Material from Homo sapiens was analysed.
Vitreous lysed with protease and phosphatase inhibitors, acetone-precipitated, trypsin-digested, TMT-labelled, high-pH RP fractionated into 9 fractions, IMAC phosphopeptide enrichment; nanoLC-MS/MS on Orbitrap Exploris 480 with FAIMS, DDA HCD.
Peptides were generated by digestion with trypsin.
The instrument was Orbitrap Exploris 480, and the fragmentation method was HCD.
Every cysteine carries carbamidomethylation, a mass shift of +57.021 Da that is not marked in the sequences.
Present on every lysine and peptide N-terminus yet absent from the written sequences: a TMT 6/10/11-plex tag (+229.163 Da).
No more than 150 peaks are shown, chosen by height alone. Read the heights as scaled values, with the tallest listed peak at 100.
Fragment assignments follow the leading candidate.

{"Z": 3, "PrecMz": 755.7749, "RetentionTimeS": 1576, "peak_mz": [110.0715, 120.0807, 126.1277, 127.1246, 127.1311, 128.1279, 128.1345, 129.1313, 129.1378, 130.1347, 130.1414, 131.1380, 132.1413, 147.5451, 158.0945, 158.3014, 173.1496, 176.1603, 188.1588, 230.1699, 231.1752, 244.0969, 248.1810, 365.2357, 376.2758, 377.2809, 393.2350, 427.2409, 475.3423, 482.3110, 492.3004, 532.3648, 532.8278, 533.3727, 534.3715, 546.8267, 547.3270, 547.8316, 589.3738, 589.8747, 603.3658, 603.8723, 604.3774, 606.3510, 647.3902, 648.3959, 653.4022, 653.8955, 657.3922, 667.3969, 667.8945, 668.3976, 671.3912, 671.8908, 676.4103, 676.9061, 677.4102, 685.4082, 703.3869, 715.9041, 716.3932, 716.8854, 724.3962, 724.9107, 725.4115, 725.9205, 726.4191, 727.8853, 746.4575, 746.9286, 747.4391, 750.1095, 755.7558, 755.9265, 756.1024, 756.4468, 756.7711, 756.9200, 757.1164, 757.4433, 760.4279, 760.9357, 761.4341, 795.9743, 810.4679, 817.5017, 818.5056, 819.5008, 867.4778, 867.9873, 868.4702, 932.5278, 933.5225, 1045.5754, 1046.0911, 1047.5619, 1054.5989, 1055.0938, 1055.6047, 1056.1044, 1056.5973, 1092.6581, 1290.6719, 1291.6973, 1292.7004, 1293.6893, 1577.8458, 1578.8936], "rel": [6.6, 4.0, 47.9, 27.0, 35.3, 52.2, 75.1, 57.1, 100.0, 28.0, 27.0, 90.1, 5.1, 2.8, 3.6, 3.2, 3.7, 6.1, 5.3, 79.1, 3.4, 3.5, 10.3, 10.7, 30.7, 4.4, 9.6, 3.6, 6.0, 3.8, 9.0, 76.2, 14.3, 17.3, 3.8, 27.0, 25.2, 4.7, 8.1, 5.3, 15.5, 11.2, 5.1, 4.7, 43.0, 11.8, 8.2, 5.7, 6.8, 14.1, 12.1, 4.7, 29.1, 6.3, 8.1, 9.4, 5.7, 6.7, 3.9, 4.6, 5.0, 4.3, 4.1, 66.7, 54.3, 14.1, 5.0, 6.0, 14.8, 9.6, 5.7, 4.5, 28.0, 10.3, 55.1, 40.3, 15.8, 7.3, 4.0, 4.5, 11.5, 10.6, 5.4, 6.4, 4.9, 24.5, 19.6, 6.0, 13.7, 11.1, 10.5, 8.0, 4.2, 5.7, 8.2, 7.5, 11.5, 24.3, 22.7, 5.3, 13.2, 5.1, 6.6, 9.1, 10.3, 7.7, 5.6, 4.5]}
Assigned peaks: reporter 126.1277, reporter 127.1246, reporter 127.1311, reporter 128.1279, reporter 128.1345, reporter 129.1313, reporter 129.1378, reporter 130.1347, reporter 130.1414, reporter 131.1380, reporter isotope 132.1413, tag ion 230.1699, tag ion isotope 231.1752, a1+ 365.2357, y1+ 376.2758, y1+ isotope 377.2809, b1+ 393.2350, y2+ 475.3423, b4++ 482.3110, b2+ 492.3004, y3+ 532.3648, y3+ isotope 533.3727, y3+ 2nd isotope 534.3715, b5++ 546.8267, b5++ isotope 547.3270, b5++ 2nd isotope 547.8316, b6++ 603.3658, b6++ isotope 603.8723, b6++ 2nd isotope 604.3774, b3+ 606.3510, y4+ 647.3902, y4+ isotope 648.3959, b7++ 667.3969, b7++ isotope 667.8945, b7++ 2nd isotope 668.3976, b8-H2O++ 715.9041, b8-NH3++ 716.3932, b8++ 724.9107, b8++ isotope 725.4115, y5+ 746.4575, p-NH3+++ 750.1095, b9++ 760.4279, b9++ isotope 760.9357, b9++ 2nd isotope 761.4341, y6+ 817.5017, y6+ isotope 818.5056, b11++ 867.4778, b11++ isotope 867.9873, y7+ 932.5278, b5+ 1092.6581
Best candidate: YVNKEIQN(deam)AVN(deam)GVK
Certainty: high, 99%
Precursor error: +1.9 ppm
Matched intensity: 69%
Backbone bonds with an ion: 13 of 13
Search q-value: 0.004
Source protein: Clusterin (CLU, P10909)
Organism: Homo sapiens
Precursor neutral mass: 2264.303 Da